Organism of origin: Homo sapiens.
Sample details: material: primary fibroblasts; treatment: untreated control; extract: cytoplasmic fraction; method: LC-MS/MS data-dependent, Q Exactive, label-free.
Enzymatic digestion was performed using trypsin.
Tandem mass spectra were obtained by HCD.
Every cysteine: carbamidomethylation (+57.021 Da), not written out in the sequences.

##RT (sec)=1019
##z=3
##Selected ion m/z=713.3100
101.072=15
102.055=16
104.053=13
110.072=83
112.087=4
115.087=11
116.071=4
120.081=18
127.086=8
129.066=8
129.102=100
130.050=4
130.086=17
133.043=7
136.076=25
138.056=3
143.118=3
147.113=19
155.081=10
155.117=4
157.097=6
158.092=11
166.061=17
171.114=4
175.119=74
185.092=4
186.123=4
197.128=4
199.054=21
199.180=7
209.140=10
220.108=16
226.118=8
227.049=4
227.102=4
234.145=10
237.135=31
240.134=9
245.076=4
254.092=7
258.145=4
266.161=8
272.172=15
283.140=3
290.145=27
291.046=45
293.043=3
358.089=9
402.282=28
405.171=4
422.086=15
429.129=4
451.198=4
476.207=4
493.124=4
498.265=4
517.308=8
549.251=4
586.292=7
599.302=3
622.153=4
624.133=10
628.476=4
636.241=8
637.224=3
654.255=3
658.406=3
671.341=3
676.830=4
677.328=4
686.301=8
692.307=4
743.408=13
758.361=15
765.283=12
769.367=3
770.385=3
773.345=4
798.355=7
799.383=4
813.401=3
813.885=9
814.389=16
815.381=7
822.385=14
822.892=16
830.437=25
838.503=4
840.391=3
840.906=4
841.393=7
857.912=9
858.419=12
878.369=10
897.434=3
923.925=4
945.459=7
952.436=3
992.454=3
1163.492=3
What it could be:
1) CMMAQ[Deamidated]YNRHDSPEDVKR (favoured, 75%)
2) CMMAQYN[Deamidated]RHDSPEDVKR (outside chance, 15%)
3) CMMAQYNRHDSPEDVKR isolated at M+1 (outside chance, 10%)
Measured neutral mass: 2136.908 Da
Peak assignments for the first candidate: 110.072 imm. H; 175.119 y(1); 402.282 y(3); 830.437 y(7); 136.076 imm. Y; 814.389 y(13)-18(2+)+i; 822.892 y(13)(2+); 102.055 imm. E; 758.361 y(12)(2+); 104.053 imm. M; 743.408 y(6); 858.419 y(14)(2+); 158.092 y(1)-17; 813.885 y(13)-18(2+); 517.308 y(4); 133.043 a(1); 945.459 y(8); 677.328 y(11)(2+)+i; 923.925 y(15)(2+); 112.087 imm. R-17; 676.830 y(11)(2+); 813.401 y(7)-17